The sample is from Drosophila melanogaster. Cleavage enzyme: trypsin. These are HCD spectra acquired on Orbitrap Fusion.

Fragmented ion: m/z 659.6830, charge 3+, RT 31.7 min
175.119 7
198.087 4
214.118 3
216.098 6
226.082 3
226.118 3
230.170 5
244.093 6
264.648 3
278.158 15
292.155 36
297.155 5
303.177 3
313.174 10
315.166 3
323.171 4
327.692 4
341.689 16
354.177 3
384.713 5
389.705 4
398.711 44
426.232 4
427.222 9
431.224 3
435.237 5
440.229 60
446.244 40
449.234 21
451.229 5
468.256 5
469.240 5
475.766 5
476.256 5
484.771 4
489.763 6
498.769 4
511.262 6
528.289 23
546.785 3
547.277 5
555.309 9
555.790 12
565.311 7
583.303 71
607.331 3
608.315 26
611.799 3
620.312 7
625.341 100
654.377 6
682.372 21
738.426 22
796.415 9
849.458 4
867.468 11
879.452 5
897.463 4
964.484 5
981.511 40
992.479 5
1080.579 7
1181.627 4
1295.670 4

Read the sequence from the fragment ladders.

Precursor m/z = 659.6830, charge = 3+, neutral mass = 1976.027 Da.

y ladder as read from the C-terminus, with water plus a proton (19.018) as the base:
y1 175.119: +156.101 = R
y2 303.177: +128.058 = Q
y4 528.289: +225.112 = a mass that would fit P + Q
y5 625.341: +97.052 = P
y6 738.426: +113.085 = L/I
y7 867.468: +129.042 = E
y8 981.511: +114.043 = N
y9 1080.579: +99.068 = V
y10 1181.627: +101.048 = T
y11 1295.670: +114.043 = N
Difference between MH+ and the last y ion: 681.36 = a gap, not read here

b ladder as read from the N-terminus, with a proton (1.007) as the base:
b2 446.244: +445.237 = a mass that would fit C + L/I, or D + T, or E + S, after taking off the terminal +229.16
b3 583.303: +137.059 = H
b4 682.372: +99.069 = V
b5 796.415: +114.043 = N
b6 897.463: +101.048 = T

These steps get as far as <445.237>HVNTVNELP<225.112>QR, leaving the gaps open. Read L as L or I.

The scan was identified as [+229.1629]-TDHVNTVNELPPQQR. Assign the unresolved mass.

Gap 445.237 -> [+229.1629]-TD (445.238)
Gap 225.112 -> PQ (225.111)
Peptide mass: 1976.028 Da (calculated).

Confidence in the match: very strong, 99%
Fragment assignments: 175.119: y1, 198.087: internal-NT-H2O, 214.118: internal-VN, 216.098: internal-NT, 226.082: internal-NE-H2O, 226.118: internal-PQ, 230.170: tag ion, 244.093: internal-NE, 264.648: y4^2+, 292.155: b3^2+, 297.155: internal-VNT-H2O, 303.177: y2, 313.174: y5^2+, 315.166: internal-VNT, 323.171: internal-PPQ, 341.689: b4^2+, 354.177: internal-PQQ, 389.705: b5-H2O^2+, 398.711: b5^2+, 440.229: b6-H2O^2+, 446.244: b2, 449.234: b6^2+, 451.229: internal-PPQQ, 489.763: b7-H2O^2+, 498.769: b7^2+, 511.262: y4-NH3, 528.289: y4, 546.785: b8-H2O^2+, 547.277: b8-NH3^2+, 555.309: a3, 555.790: b8^2+, 583.303: b3, 608.315: y5-NH3, 611.799: b9-NH3^2+, 620.312: b9^2+, 625.341: y5, 654.377: a4, 682.372: b4, 738.426: y6, 796.415: b5, 849.458: y7-H2O, 867.468: y7, 879.452: b6-H2O, 897.463: b6, 964.484: y8-NH3, 981.511: y8, 1080.579: y9, 1181.627: y10, 1295.670: y11